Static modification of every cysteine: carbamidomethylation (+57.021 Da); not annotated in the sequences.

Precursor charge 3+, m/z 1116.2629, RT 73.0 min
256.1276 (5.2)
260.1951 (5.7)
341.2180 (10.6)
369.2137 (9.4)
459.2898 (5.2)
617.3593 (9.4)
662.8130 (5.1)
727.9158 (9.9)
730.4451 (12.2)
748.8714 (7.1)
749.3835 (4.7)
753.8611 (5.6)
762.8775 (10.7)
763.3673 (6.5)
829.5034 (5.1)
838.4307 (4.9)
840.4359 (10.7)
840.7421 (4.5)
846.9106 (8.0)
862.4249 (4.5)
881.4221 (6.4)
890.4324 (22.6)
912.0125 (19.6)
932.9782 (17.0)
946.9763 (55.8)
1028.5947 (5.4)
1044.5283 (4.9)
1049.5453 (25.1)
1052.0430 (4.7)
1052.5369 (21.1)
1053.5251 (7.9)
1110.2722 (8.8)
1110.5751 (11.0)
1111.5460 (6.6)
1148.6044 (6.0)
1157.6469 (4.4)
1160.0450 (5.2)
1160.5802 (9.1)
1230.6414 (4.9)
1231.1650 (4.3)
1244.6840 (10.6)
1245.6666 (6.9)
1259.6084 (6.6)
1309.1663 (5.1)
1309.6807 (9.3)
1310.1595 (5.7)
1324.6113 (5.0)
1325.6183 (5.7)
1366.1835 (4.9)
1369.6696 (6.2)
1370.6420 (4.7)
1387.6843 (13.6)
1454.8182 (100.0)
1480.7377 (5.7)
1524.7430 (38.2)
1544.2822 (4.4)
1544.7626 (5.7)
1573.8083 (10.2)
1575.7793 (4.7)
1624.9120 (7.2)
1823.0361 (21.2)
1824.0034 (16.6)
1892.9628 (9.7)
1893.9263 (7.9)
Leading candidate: TVPESIGRPDYATHPTGIPLSEQAVLSAAQIK
ID confidence: 0.90
Could also be: none
Precursor error: +3.0 ppm | Taxon: Nasonia vitripennis | Order not shown by the fragments: T1-V2, P3-D10, Y11-T13, P15-T16, P19-L20, Q23-A24, S27-A28, A29-Q30, I31-K32
Interpreted peaks:
256.1276 PTG internal
260.1951 y2
369.2137 PTGI internal
459.2898 y4
617.3593 y6
727.9158 y14 2+
730.4451 y7
753.8611 b14-H2O 2+
762.8775 b14 2+
829.5034 y8
881.4221 b17-H2O 2+
890.4324 b17 2+
912.0125 y18 2+
946.9763 b18 2+
1028.5947 y10
1049.5453 y30 3+
1052.0430 b20 2+
1052.5369 b10
1110.2722 precursor-H2O 3+
1110.5751 precursor-NH3 3+
1157.6469 y11
1244.6840 y12
1245.6666 y24-NH3 2+
1259.6084 b24 2+
1309.1663 b25 2+
1369.6696 b13-H2O
1370.6420 b13-NH3
1387.6843 b13
1454.8182 y14
1524.7430 b14
1544.2822 b30 2+
1573.8083 y30 2+
1624.9120 y16
1823.0361 y18
1892.9628 b18

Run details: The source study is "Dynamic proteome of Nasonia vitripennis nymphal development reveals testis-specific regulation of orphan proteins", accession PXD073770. The sample originates from Nasonia vitripennis. The digest was prepared with trypsin. The instrument in this experiment was Q Exactive HF.